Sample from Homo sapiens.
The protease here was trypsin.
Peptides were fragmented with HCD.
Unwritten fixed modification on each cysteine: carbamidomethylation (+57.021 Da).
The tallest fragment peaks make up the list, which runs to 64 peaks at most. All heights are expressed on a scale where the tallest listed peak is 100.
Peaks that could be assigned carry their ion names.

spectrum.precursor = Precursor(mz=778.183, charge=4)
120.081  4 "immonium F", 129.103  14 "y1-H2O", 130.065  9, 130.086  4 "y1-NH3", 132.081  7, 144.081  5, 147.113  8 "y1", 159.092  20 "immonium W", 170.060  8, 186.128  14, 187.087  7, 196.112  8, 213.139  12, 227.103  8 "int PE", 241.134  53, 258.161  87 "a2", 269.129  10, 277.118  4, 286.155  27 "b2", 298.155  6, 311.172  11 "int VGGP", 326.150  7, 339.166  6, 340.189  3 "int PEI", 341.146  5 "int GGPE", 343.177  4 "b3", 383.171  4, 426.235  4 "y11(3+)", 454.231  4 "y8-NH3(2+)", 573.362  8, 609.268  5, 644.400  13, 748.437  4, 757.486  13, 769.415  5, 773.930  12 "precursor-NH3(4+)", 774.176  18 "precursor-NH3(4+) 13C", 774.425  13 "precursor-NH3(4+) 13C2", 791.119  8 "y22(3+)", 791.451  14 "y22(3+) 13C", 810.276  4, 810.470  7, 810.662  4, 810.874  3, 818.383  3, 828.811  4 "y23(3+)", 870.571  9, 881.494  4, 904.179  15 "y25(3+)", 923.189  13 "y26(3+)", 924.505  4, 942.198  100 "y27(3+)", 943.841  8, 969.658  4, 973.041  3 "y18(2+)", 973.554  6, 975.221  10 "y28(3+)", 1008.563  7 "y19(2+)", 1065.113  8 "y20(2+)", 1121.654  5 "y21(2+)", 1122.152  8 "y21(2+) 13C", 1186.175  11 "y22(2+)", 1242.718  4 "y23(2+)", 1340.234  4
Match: WVGGPEIELIAIATGGRIVPRFSELTAEK
Confidence: 90%
Could also be: nothing close
Modified residues: none; Formula: C142H229N37O41; Matched intensity: 63%; Backbone bonds with an ion: 12 of 28; Source protein: T-complex protein 1 subunit epsilon (CCT5, P48643); Location: 324-352; Measured neutral mass: 3108.703 Da; Order not shown by the fragments: P5-E6, I12-I18, V19-E28